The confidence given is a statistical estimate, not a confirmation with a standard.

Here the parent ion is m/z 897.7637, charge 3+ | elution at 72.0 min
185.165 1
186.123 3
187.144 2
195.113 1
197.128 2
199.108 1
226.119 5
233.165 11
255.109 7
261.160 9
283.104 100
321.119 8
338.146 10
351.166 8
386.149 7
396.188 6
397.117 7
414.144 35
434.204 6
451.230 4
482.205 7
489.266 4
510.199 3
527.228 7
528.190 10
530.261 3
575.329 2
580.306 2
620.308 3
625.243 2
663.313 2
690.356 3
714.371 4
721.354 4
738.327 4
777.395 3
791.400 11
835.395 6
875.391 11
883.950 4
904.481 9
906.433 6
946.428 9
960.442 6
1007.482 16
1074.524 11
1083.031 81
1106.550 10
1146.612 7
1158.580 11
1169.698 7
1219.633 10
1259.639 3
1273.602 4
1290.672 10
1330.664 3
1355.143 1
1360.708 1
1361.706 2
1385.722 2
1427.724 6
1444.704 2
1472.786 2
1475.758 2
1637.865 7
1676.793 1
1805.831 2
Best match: D(-h2o)GQMLPGEDEPLHALVTANTMENVK
How sure: 0.85
Alternative assignments: nothing close
Molecular formula: C114H183N31O40S2
Calculated mass: 2690.2680 Da
Precursor error: +0.5 ppm
Explained intensity: 64%
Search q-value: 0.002
Protein match: Splicing factor 1 (Sf1, Q64213)
Location: 192-216
Precursor neutral mass: 2690.269 Da
Residues whose order the peaks leave open: D1-Q3, P6-D9, P11-L12, E22-K25
Labelled peaks:
283.104 b3
1083.031 y20²⁺
414.144 b4
1007.482 y9
1074.524 y20-NH3²⁺
1290.672 y12
1106.550 y10
1219.633 y11
528.190 internal PGEDE
386.149 a4
527.228 b5
1637.865 y15
255.109 a3
397.117 b4-NH3
1427.724 y13
906.433 y8
835.395 y7
883.950 y16²⁺
714.371 y13²⁺
721.354 y6
489.266 y4
510.199 b5-NH3
620.308 y5
625.243 internal PGEDEP

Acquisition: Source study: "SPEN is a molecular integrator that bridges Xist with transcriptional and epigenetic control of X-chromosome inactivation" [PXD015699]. The sample originates from Mus musculus. Experimental condition: material: nuclear extract; extract: GFP-trap immunoprecipitate. Protease used: trypsin. Instrument = Q Exactive HF-X; fragmentation = HCD.